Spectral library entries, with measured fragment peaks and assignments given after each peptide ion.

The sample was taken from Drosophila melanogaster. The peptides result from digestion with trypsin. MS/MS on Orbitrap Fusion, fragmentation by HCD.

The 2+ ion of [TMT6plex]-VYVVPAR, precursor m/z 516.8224
> 120.0807 40
> 136.0755 49 = immonium Y
> 141.1020 58 = int. PA-CO
> 157.1081 26 = y1-H2O
> 158.0922 95 = y1-NH3
> 169.0969 113 = int. PA
> 173.1493 26
> 175.1187 776 = y1
> 176.1593 38
> 186.1234 61
> 186.1526 36
> 188.1593 60
> 229.1290 99 = y2-NH3
> 230.1697 836 = cleaved tag
> 235.1436 44 = int. YV-CO
> 246.1554 26 = y2
> 248.1801 75
> 263.1384 98 = int. YV
> 280.2194 61
> 283.1756 70
> 294.2169 48
> 301.2429 280 = a1
> 326.1814 593 = y3-NH3
> 329.2377 390 = b1
> 329.7535 45
> 343.2079 258 = y3
> 362.2065 49 = int. YVV
> 376.2747 157
> 425.2497 59 = y4-NH3
> 429.3019 30
> 433.2434 27
> 434.2407 27
> 442.2760 109 = y4
> 443.7905 45
> 447.2228 101
> 464.3060 54 = a2
> 475.3432 27
> 489.3587 39
> 490.3174 54
> 492.3008 512 = b2
> 504.3163 28
> 505.3154 31
> 507.8175 37 = parent-H2O^2+
> 527.7863 41
> 538.3301 32
> 541.3445 138 = y5
> 563.3741 144 = a3
> 587.4271 55
> 591.3691 1000 = b3
> 604.3849 28
> 662.4423 77 = a4
> 690.4373 889 = b4
> 696.9347 45
> 697.9393 48
> 704.4076 603 = y6
> 787.4904 29 = b5
> 803.4760 217
> 830.5325 37 = a6
> 857.4863 32
> 858.5274 96 = b6
> 864.5008 65
> 874.5128 491
> 875.5125 946
> 877.5201 638
Confidence: 0.99

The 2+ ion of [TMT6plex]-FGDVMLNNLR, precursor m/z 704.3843
> 156.1129 36
> 158.0921 113 = y1-NH3
> 173.1493 40
> 175.1186 502 = y1
> 176.1593 56
> 186.1525 62
> 188.1593 78
> 200.1388 51 = int. LN-CO
> 228.1337 102 = int. LN
> 229.0925 74 = int. NN
> 230.1696 1000 = cleaved tag
> 248.1800 34
> 271.1758 80 = y2-NH3
> 272.1234 38 = int. GDV
> 288.2021 99 = y2
> 325.1497 49
> 342.1760 90 = int. LNN
> 349.2426 192 = a1
> 368.1917 47
> 376.2745 124
> 377.2375 206 = b1
> 385.2183 121 = y3-NH3
> 402.2447 76 = y3
> 403.1637 33 = int. GDVM
> 434.2589 66 = b2
> 451.2855 41
> 465.2079 40
> 477.3010 67
> 482.2343 56
> 499.2612 114 = y4-NH3
> 516.2872 83 = y4
> 523.3428 71
> 549.2856 994 = b3
> 620.3596 40 = a4
> 629.3718 87 = y5
> 648.3539 629 = b4
> 671.8673 45
> 671.9187 39
> 672.4206 50
> 695.3776 43 = parent-H2O^2+
> 695.8705 88 = parent-NH3^2+
> 735.4238 54
> 751.3995 93 = a5
> 760.4119 177 = y6
> 779.3940 879 = b5
> 842.4528 46 = y7-NH3
> 859.4799 911 = y7
> 864.4826 67 = a6
> 892.4783 302 = b6
> 909.5052 33
> 974.5071 67 = y8
> 978.5219 49 = a7
> 1006.5204 251 = b7
> 1031.5276 408 = y9
> 1092.5692 45 = a8
> 1103.5374 51 = b8-NH3
> 1120.5631 187 = b8
> 1178.5953 267
> 1232.6069 99
> 1233.6051 130
> 1235.6158 132
> 1249.6327 343
> 1250.6327 690
> 1252.6396 748
Confidence: 0.99

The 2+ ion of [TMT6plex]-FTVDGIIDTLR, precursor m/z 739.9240
> 120.0806 121 = immonium F
> 136.0755 127
> 147.0761 139
> 158.0920 57 = y1-NH3
> 159.0913 147
> 175.1186 433 = y1
> 176.1592 60
> 187.1436 66
> 188.1592 66
> 227.1019 47
> 229.1176 85 = int. ID
> 230.1695 1000 = cleaved tag
> 240.0972 51
> 244.1285 373
> 248.1801 96
> 271.1755 69 = y2-NH3
> 288.2018 80 = y2
> 343.2533 65
> 345.2231 99
> 349.2425 161 = a1
> 361.2095 82
> 376.2745 319
> 377.2375 253 = b1
> 389.2495 702 = y3
> 434.1920 63
> 450.2906 47 = a2
> 478.2847 193 = b2
> 487.2505 47 = y4-NH3
> 489.3587 57
> 490.3170 82
> 504.2764 47 = y4
> 524.2728 181
> 577.3536 91 = b3
> 595.3456 65
> 604.3599 243
> 607.2941 76
> 623.3407 276
> 657.4129 70
> 692.3802 423 = b4
> 717.4434 69
> 717.9102 86
> 730.9172 61 = parent-H2O^2+
> 749.4008 428 = b5
> 787.4654 765 = y7
> 803.3795 53
> 834.4902 122 = a6
> 849.4344 53
> 862.4858 370 = b6
> 867.3761 102
> 880.5075 51
> 902.4912 108 = y8
> 931.4380 90
> 936.4655 91
> 975.5685 69 = b7
> 995.4351 231
> 1001.5579 73 = y9
> 1049.5497 48
> 1090.5950 288 = b8
> 1102.6074 181 = y10
> 1191.6414 70 = b9
> 1249.6752 99
> 1320.7096 127
> 1321.7107 347
> 1323.7189 209
Confidence: 0.99